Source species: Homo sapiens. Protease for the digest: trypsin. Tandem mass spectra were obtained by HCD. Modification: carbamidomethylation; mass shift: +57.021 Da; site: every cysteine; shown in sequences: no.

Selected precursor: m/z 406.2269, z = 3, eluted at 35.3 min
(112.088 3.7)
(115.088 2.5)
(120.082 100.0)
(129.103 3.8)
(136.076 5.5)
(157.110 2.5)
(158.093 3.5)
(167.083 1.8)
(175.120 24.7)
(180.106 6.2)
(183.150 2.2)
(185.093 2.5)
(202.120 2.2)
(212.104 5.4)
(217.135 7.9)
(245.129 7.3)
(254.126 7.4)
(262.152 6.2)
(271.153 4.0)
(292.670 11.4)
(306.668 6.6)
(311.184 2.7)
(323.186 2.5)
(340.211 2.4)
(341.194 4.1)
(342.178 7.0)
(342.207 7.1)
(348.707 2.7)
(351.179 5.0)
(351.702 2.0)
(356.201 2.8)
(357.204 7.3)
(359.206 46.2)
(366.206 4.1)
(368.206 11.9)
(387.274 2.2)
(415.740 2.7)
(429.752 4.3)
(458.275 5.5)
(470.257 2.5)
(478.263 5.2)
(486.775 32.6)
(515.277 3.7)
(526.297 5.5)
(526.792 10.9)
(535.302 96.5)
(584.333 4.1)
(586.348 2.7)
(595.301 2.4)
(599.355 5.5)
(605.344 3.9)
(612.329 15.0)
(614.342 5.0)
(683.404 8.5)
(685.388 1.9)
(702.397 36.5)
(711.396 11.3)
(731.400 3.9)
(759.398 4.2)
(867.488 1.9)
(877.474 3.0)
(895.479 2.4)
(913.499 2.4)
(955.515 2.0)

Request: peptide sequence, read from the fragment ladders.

The 3+ precursor at m/z 406.2269 corresponds to a neutral mass of 1215.659 Da.

With water plus a proton (19.018) as the starting point, the y ladder from the C-terminus reads:
y1 175.120: +156.102 = R
y2 262.152: +87.032 = S
y3 359.206: +97.054 = P
y4 458.275: +99.069 = V
y5 605.344: +147.069 = F
y6 702.397: +97.053 = P
What remains between the final y ion and the whole peptide (MH+)? 514.27 = a gap that this step does not resolve

b series (read from the N-terminus; start 1.007, a proton):
b2 245.129: +244.122 = a gap consistent with F + P, or L/I + M
b4 515.277: +270.148 = a gap consistent with N + R
b5 612.329: +97.052 = P
b6 759.398: +147.069 = F
b8 955.515: +196.117 = a gap consistent with P + V
From the last b ion to the whole peptide (MH+, less water): 243.14 = a gap consistent with D + K, or R + S

Partial sequence: [244.122 Da][270.148 Da]PFVPSR.

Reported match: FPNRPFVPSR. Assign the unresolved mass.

244.122: FP, 244.121 by calculation
270.148: NR, 270.144 by calculation
Calculated mass 1215.651 Da; observed 1215.659 Da.

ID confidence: 99%
Peak labels: 112.09: imm(R-NH3), 120.08: imm(F), 157.11: y1-H2O, 158.09: y1-NH3, 167.08: int. PS-H2O, 175.12: y1, 180.11: y3++, 185.09: int. PS, 212.10: int. PN, 217.14: a2, 245.13: b2, 262.15: y2, 271.15: int. NR, 306.67: b5++, 341.19: y3-H2O, 342.18: y3-NH3, 351.70: y6++, 357.20: y9+++, 359.21: y3, 368.21: int. PNR, 429.75: y7++, 458.28: y4, 478.26: b8++, 486.78: y8++, 515.28: b4, 526.30: y9-H2O++, 526.79: y9-NH3++, 535.30: y9++, 584.33: a5, 595.30: b5-NH3, 605.34: y5, 612.33: b5, 702.40: y6, 711.40: int. PNRPFV, 731.40: a6, 759.40: b6, 955.52: b8